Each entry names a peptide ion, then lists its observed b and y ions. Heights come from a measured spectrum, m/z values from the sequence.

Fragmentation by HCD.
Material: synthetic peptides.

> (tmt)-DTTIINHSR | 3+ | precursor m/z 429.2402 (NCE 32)
547.292 = 100% (b3)
513.253 = 73% (y4)
660.377 = 57% (b4)
626.337 = 52% (y5)
175.119 = 31% (y1)
399.210 = 22% (y3)
446.245 = 20% (b2)
262.151 = 13% (y2)
773.461 = 8% (b5)
200.109 = 7% (y3^2)
345.197 = 7% (b1)
739.421 = 6% (y6)
257.130 = 5% (y4^2)
887.504 = 4% (b6)
313.672 = 3% (y5^2)
840.469 = 2% (y7)

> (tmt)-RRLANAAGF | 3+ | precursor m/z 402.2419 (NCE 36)
420.772 = 100% (b5^2)
166.086 = 97% (y1)
456.290 = 53% (b6^2)
223.108 = 30% (y2)
491.809 = 24% (b7^2)
520.320 = 15% (b8^2)
363.750 = 6% (b4^2)
840.537 = 6% (b5)
271.690 = 4% (b2^2)
386.271 = 3% (b1)
911.574 = 3% (b6)

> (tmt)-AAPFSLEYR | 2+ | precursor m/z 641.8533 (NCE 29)
338.182 = 100% (y2)
945.524 = 97% (b7)
372.244 = 50% (b2)
911.462 = 50% (y7)
301.207 = 32% (b1)
175.119 = 26% (y1)
982.499 = 26% (y8)
816.482 = 17% (b6)
703.398 = 16% (b5)
1108.588 = 15% (b8)
616.366 = 7% (b4)
667.341 = 4% (y5)

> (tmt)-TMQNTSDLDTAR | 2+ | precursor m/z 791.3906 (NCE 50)
175.119 = 100% (y1)
347.204 = 62% (y3)
331.218 = 53% (b1)
462.258 = 35% (b2)
590.317 = 27% (b3)
246.156 = 15% (y2)
575.315 = 15% (y5)
704.360 = 13% (b4)
1007.467 = 5% (b7)
690.342 = 2% (y6)
805.408 = 1% (b5)

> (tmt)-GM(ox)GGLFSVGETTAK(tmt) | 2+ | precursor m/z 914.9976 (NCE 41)
376.276 = 100% (y1)
447.313 = 66% (y2)
287.192 = 48% (b1)
548.361 = 45% (y3)
835.472 = 44% (y6)
649.408 = 37% (y4)
934.541 = 17% (y7)
1021.573 = 16% (y8)
778.451 = 10% (y5)
548.270 = 9% (b4)
661.354 = 9% (b5)
1168.641 = 9% (y9)
434.227 = 6% (b2)
1395.768 = 6% (y12)
808.422 = 5% (b6)
895.455 = 5% (b7)
491.249 = 3% (b3)
1338.747 = 3% (y11)
1281.725 = 2% (y10)

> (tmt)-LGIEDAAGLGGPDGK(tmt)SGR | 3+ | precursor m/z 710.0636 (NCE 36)
367.230 = 100% (y5^2)
686.381 = 54% (y13^2)
757.429 = 53% (b5)
956.525 = 36% (b8)
893.468 = 27% (y17^2)
1059.574 = 22% (y9)
733.452 = 21% (y5)
828.466 = 18% (b6)
1395.732 = 18% (b13)
343.254 = 17% (b1)
513.360 = 14% (b3)
743.894 = 14% (y14^2)
899.504 = 14% (b7)
530.291 = 13% (y9^2)
400.276 = 12% (b2)
977.536 = 12% (b17^2)
808.416 = 11% (y15^2)
501.780 = 10% (y8^2)
615.344 = 10% (y11^2)
1229.680 = 10% (y11)
1069.609 = 9% (b9)
473.269 = 8% (y7^2)
1002.553 = 8% (y8)
175.119 = 7% (y1)
945.531 = 7% (y7)
586.833 = 6% (y10^2)
650.862 = 6% (y12^2)
1126.631 = 6% (b10)
1183.652 = 6% (b11)
1300.717 = 5% (y12)
319.172 = 4% (y3)
864.958 = 4% (y16^2)
232.140 = 3% (y2)
1172.658 = 3% (y10)
1371.754 = 3% (y13)
848.479 = 2% (y6)
905.509 = 2% (b15^2)
1486.781 = 2% (y14)
1615.824 = 2% (y15)
949.025 = 1% (b16^2)

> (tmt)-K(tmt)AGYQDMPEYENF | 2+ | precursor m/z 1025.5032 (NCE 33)
561.321 = 100% (b6^2)
739.889 = 43% (b9^2)
626.842 = 41% (b7^2)
1121.635 = 39% (b6)
1252.676 = 17% (b7)
885.942 = 13% (b11^2)
821.421 = 12% (b10^2)
587.428 = 11% (b1)
675.368 = 9% (b8^2)
798.330 = 7% (y6)
280.129 = 6% (y2)
878.550 = 5% (b4)
942.964 = 5% (b12^2)
658.465 = 4% (b2)
715.487 = 4% (b3)
1006.609 = 4% (b5)
166.086 = 3% (y1)
1478.771 = 3% (b9)
572.235 = 1% (y4)

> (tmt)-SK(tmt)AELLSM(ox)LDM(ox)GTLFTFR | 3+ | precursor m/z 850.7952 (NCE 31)
550.858 = 100% (b6^2)
494.316 = 66% (b5^2)
594.374 = 65% (b7^2)
437.774 = 57% (b4^2)
781.947 = 55% (b10^2)
667.891 = 47% (b8^2)
724.433 = 31% (b9^2)
841.457 = 27% (y7)
988.492 = 21% (y8)
1103.519 = 21% (y9)
175.119 = 20% (y1)
570.303 = 19% (y4)
423.235 = 18% (y3)
1100.708 = 13% (b6)
683.388 = 12% (y5)
1216.603 = 12% (y10)
987.624 = 11% (b5)
322.187 = 10% (y2)
784.435 = 9% (y6)
855.465 = 7% (b11^2)
874.540 = 7% (b4)
373.252 = 6% (b3^2)
934.499 = 6% (b13^2)
1187.740 = 6% (b7)
337.734 = 5% (b2^2)
1450.671 = 5% (y12)
991.041 = 4% (b14^2)
1064.575 = 4% (b15^2)
682.323 = 3% (y11^2)
883.975 = 3% (b12^2)
1363.638 = 3% (y11)
317.202 = 2% (b1)
608.805 = 2% (y10^2)
674.460 = 2% (b2)
725.839 = 2% (y12^2)
745.497 = 2% (b3)
1115.099 = 2% (b16^2)
1563.755 = 2% (y13)
552.263 = 1% (y9^2)

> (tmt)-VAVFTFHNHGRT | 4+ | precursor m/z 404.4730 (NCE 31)
400.276 = 100% (b2)
499.344 = 44% (b3)
584.290 = 36% (y5)
329.239 = 34% (b1)
361.178 = 28% (y6^2)
721.349 = 24% (y6)
485.236 = 19% (y8^2)
470.247 = 18% (y4)
434.712 = 17% (y7^2)
558.770 = 11% (y9^2)
868.417 = 8% (y7)
333.188 = 7% (y3)
646.413 = 5% (b4)
292.649 = 2% (y5^2)
969.465 = 2% (y8)

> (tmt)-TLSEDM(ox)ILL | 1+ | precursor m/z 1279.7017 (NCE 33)
775.404 = 100% (b5)
922.439 = 30% (b6)
1035.523 = 28% (b7)
444.302 = 25% (b2)
660.377 = 24% (b4)
331.218 = 22% (b1)
1148.607 = 19% (b8)
531.334 = 18% (b3)

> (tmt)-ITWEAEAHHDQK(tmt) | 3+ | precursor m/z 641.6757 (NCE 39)
619.361 = 100% (y3)
378.714 = 97% (y4^2)
504.334 = 86% (y2)
959.504 = 68% (b6)
1030.541 = 57% (b7)
376.276 = 55% (y1)
756.420 = 54% (y4)
759.424 = 45% (b4)
830.461 = 33% (b5)
447.243 = 30% (y5^2)
343.254 = 27% (b1)
444.302 = 21% (b2)
710.346 = 16% (b10^2)
630.381 = 15% (b3)
482.762 = 14% (y6^2)
584.303 = 11% (b8^2)
893.479 = 10% (y5)
1167.600 = 10% (b8)
582.802 = 9% (y8^2)
790.886 = 8% (y11^2)
740.363 = 4% (y10^2)
774.376 = 4% (b11^2)
964.516 = 4% (y6)
647.323 = 3% (y9^2)
652.833 = 3% (b9^2)
1164.596 = 3% (y8)

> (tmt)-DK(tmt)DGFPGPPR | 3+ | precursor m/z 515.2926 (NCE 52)
409.245 = 100% (b3^2)
437.755 = 89% (b4^2)
727.389 = 60% (y7)
175.119 = 56% (y1)
511.290 = 54% (b5^2)
523.299 = 49% (y5)
345.197 = 47% (b1)
426.246 = 28% (y4)
369.224 = 27% (y3)
272.172 = 20% (y2)
588.327 = 14% (b7^2)
351.731 = 8% (b2^2)
559.816 = 5% (b6^2)
670.367 = 5% (y6)
817.482 = 5% (b3)
600.340 = 3% (y9^2)
842.416 = 3% (y8)
874.503 = 3% (b4)
262.153 = 2% (y5^2)

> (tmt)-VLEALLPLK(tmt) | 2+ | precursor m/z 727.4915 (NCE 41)
586.413 = 100% (y3)
642.402 = 73% (b4)
755.486 = 63% (b5)
376.276 = 46% (y1)
571.365 = 44% (b3)
329.239 = 36% (b1)
868.570 = 25% (b6)
442.323 = 18% (b2)
489.360 = 9% (y2)
699.497 = 9% (y4)
812.581 = 6% (y5)
883.618 = 5% (y6)
1125.745 = 3% (y8)
1012.660 = 2% (y7)

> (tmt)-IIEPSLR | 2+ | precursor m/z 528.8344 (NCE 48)
472.288 = 100% (y4)
175.119 = 94% (y1)
343.254 = 89% (b1)
585.381 = 77% (b3)
456.338 = 59% (b2)
714.414 = 13% (y6)
288.203 = 11% (y2)
769.466 = 11% (b5)
682.434 = 6% (b4)
375.235 = 5% (y3)
601.330 = 4% (y5)